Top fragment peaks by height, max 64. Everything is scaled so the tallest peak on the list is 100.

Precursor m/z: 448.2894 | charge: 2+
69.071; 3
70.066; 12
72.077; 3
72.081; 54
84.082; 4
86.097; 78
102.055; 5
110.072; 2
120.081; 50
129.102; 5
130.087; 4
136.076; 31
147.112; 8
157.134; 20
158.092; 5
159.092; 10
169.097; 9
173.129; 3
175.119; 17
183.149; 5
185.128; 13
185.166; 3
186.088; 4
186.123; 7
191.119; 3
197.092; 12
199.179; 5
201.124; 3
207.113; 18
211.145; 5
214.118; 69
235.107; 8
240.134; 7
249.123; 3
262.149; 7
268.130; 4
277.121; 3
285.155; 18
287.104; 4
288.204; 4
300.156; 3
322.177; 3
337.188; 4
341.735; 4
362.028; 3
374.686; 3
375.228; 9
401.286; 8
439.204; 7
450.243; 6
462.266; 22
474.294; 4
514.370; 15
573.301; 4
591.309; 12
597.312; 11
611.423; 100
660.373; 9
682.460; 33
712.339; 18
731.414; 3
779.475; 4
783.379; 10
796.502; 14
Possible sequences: {"VNAPLLLR": "99%"}
PTMs: none | Molecular formula: C41H74N12O10 | Precursor mass error: -0.9 ppm | Matched intensity: 58% | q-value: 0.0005
Ion assignments:
69.071; 3 = unassigned
70.066; 12 = Imm-P
72.077; 3 = unassigned
72.081; 54 = Imm-V
84.082; 4 = unassigned
86.097; 78 = Imm-L/I
102.055; 5 = unassigned
110.072; 2 = unassigned
120.081; 50 = unassigned
129.102; 5 = unassigned
130.087; 4 = unassigned
136.076; 31 = unassigned
147.112; 8 = unassigned
157.134; 20 = unassigned
158.092; 5 = y(1)-17
159.092; 10 = unassigned
169.097; 9 = int(AP)
173.129; 3 = unassigned
175.119; 17 = y(1)
183.149; 5 = int(PL-28)
185.128; 13 = unassigned
185.166; 3 = unassigned
186.088; 4 = int(NA)
186.123; 7 = a(2)
191.119; 3 = unassigned
197.092; 12 = b(2)-17
199.179; 5 = unassigned
201.124; 3 = unassigned
207.113; 18 = unassigned
211.145; 5 = int(PL)
214.118; 69 = b(2)
235.107; 8 = unassigned
240.134; 7 = unassigned
249.123; 3 = unassigned
262.149; 7 = unassigned
268.130; 4 = b(3)-17
277.121; 3 = unassigned
285.155; 18 = b(3)
287.104; 4 = unassigned
288.204; 4 = y(2)
300.156; 3 = unassigned
322.177; 3 = unassigned
337.188; 4 = unassigned
341.735; 4 = y(6)(2+)
362.028; 3 = unassigned
374.686; 3 = unassigned
375.228; 9 = unassigned
401.286; 8 = y(3)
439.204; 7 = unassigned
450.243; 6 = unassigned
462.266; 22 = unassigned
474.294; 4 = unassigned
514.370; 15 = y(4)
573.301; 4 = unassigned
591.309; 12 = unassigned
597.312; 11 = unassigned
611.423; 100 = y(5)
660.373; 9 = unassigned
682.460; 33 = y(6)
712.339; 18 = unassigned
731.414; 3 = unassigned
779.475; 4 = y(7)-17
783.379; 10 = unassigned
796.502; 14 = y(7)

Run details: The specimen is from Arabidopsis thaliana. The sample: strain: Col-0; material: root; treatment: biotin 150 µM, 1 h; extract: streptavidin pull-down of biotinylated proteins. The proteins were cleaved with trypsin. Run on Q Exactive HF. These are deconvoluted peaks, so an ion of higher charge, the precursor included, can appear at its 1+ m/z.